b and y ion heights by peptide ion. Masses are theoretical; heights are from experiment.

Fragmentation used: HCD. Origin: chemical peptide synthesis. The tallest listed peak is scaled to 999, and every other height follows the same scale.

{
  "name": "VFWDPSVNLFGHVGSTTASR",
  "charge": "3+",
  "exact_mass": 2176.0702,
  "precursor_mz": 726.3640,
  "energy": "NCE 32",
  "mz_values": [175.119, 247.144, 262.151, 333.188, 433.223, 458.236, 486.746, 548.250, 560.281, 616.823, 622.315, 645.303, 673.844, 679.337, 700.343, 732.335, 766.894, 778.388, 778.405, 815.421, 831.404, 872.934, 915.464, 965.974, 972.486, 1039.508, 1119.554, 1232.638, 1346.681, 1532.782],
  "intensity_values": [225, 681, 65, 12, 20, 93, 37, 49, 115, 29, 85, 35, 65, 510, 16, 12, 43, 179, 179, 999, 8, 132, 179, 138, 408, 15, 570, 52, 202, 27],
  "label": ["y1", "b2", "y2", "y3", "b3", "y9^2+", "y10^2+", "b4", "y11^2+", "y12^2+", "y6", "b5", "y13^2+", "y7", "b12^2+", "b6", "y15^2+", "b14^2+", "y8", "y16^2+", "b7", "y17^2+", "y9", "y18^2+", "y10", "y19^2+", "y11", "y12", "y13", "y15"]
}

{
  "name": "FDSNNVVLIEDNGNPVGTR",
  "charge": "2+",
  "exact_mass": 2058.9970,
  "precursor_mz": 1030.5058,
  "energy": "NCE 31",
  "mz_values": [175.119, 263.103, 276.167, 333.188, 350.135, 432.257, 464.178, 529.309, 578.221, 643.352, 677.289, 700.374, 776.357, 889.441, 899.458, 1002.525, 1131.568],
  "intensity_values": [276, 115, 121, 443, 181, 76, 148, 327, 220, 221, 999, 941, 392, 277, 34, 133, 24],
  "label": ["y1", "b2", "y2", "y3", "b3", "y4", "b4", "y5", "b5", "y6", "b6", "y7", "b7", "b8", "y17^2+", "b9", "b10"]
}

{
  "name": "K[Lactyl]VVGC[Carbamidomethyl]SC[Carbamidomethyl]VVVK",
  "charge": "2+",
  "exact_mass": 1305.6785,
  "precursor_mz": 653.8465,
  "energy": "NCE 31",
  "mz_values": [147.113, 246.181, 300.192, 345.250, 399.260, 426.209, 444.318, 456.282, 504.254, 604.349, 908.433, 1061.512, 1106.570],
  "intensity_values": [963, 346, 999, 213, 297, 196, 48, 5, 127, 10, 16, 22, 27],
  "label": ["y1", "y2", "b2", "y3", "b3", "y7^2+", "y4", "b4", "y9^2+", "y5", "y8", "b9", "y10"]
}

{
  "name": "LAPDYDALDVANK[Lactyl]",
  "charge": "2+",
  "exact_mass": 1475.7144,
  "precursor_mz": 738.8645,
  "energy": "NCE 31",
  "mz_values": [185.128, 397.208, 560.271, 618.309, 646.804, 675.298, 682.322, 731.393, 802.430, 917.457, 974.447, 1080.521, 1144.552, 1195.548, 1292.600],
  "intensity_values": [350, 90, 176, 455, 999, 184, 112, 512, 424, 843, 11, 702, 10, 761, 121],
  "label": ["b2", "b4", "b5", "y5", "y11^2+", "b6", "y12^2+", "y6", "y7", "y8", "b9", "y9", "b11", "y10", "y11"]
}

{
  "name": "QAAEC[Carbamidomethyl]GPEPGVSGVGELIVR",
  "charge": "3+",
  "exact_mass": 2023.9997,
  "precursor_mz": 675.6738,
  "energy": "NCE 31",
  "mz_values": [175.119, 200.103, 271.140, 274.187, 315.203, 343.713, 387.271, 393.248, 400.183, 500.355, 560.213, 591.846, 617.235, 629.398, 686.420, 733.404, 785.488, 842.509, 843.330, 929.541, 997.404, 1028.610, 1085.631, 1182.684],
  "intensity_values": [999, 75, 216, 167, 21, 16, 65, 121, 169, 55, 37, 176, 148, 133, 540, 37, 64, 579, 281, 878, 53, 74, 108, 279],
  "label": ["y1", "b2", "b3", "y2", "y5^2+", "y6^2+", "y3", "y7^2+", "b4", "y4", "b5", "y12^2+", "b6", "y5", "y6", "y15^2+", "y7", "y8", "b8", "y9", "b10", "y10", "y11", "y12"]
}

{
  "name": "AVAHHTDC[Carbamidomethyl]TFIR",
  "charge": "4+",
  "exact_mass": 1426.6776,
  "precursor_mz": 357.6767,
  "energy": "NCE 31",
  "mz_values": [144.605, 171.113, 175.119, 190.108, 218.139, 242.150, 244.786, 258.638, 268.663, 288.203, 298.129, 350.499, 366.675, 379.209, 396.186, 419.865, 435.271, 446.690, 452.887, 497.214, 516.268, 525.245, 536.319, 570.748, 593.775, 617.315, 629.293, 696.350, 732.342, 811.377, 892.373, 912.424, 993.421],
  "intensity_values": [6, 240, 368, 4, 28, 15, 2, 6, 4, 999, 1, 1, 286, 22, 8, 15, 439, 128, 4, 104, 24, 5, 36, 12, 5, 14, 2, 14, 70, 2, 10, 5, 2],
  "label": ["y2^2+", "b2", "y1", "b4^2+", "y3^2+", "b3", "b7^3+", "b5^2+", "y4^2+", "y2", "b8^3+", "y8^3+", "b7^2+", "b4", "y9^3+", "y10^3+", "y3", "b8^2+", "y11^3+", "b9^2+", "b5", "y8^2+", "y4", "b10^2+", "y9^2+", "b6", "y10^2+", "y5", "b7", "y6", "b8", "y7", "b9"]
}

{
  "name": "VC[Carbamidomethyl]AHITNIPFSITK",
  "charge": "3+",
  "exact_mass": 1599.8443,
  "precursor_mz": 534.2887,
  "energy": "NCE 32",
  "mz_values": [147.113, 248.160, 260.106, 291.147, 341.671, 346.703, 361.245, 398.692, 448.277, 455.234, 468.202, 503.761, 581.286, 595.345, 677.353, 682.334, 692.398, 751.395, 796.377, 909.461, 919.525, 1020.572],
  "intensity_values": [196, 141, 82, 5, 66, 447, 117, 85, 302, 36, 121, 14, 192, 221, 158, 49, 999, 39, 368, 117, 14, 9],
  "label": ["y1", "y2", "b2", "b5^2+", "b6^2+", "y6^2+", "y3", "b7^2+", "y4", "b8^2+", "b4", "b9^2+", "b5", "y5", "b12^2+", "b6", "y6", "y13^2+", "b7", "b8", "y8", "y9"]
}